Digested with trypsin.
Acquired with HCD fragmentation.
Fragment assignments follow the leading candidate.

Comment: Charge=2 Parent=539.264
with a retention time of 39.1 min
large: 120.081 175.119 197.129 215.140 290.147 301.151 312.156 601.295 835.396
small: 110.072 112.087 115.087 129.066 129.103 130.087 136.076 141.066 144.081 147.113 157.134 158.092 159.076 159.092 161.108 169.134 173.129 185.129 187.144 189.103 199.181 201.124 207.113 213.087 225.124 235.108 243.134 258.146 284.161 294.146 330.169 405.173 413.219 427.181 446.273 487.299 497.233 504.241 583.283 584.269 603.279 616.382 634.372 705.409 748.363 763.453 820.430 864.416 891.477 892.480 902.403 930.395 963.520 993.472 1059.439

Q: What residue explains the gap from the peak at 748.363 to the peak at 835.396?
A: Observed 87.033, residue mass 87.032, matched to serine (S).

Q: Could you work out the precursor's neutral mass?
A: Result 1076.513 Da; calc: (m/z − 1.00728) × 2.

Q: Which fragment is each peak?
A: 175.119 (y1+); 290.147 (y2+); 405.173 (y3+); 504.241 (y4+); 601.295 (y5+); 301.151 (y5++); 748.363 (y6+); 835.396 (y7+); 243.134 (b2+); 330.169 (b3+); 158.092 (y1-NH3+); 583.283 (y5-H2O+); 584.269 (y5-NH3+); 225.124 (b2-H2O+); 312.156 (b3-H2O+); 215.140 (a2+); 169.134 (internal PV-CO); 173.129 (internal LS-CO); 197.129 (internal PV); 201.124 (internal LS); 207.113 (internal SF-CO); 235.108 (internal SF); 427.181 (internal PVDD); 112.087 (Imm-R-NH3); 120.081 (Imm-F)

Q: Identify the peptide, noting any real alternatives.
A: ELSFPVDDR, probability 0.99

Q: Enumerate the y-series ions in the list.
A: y1, y2, y3, y4, y5, y6 and y7.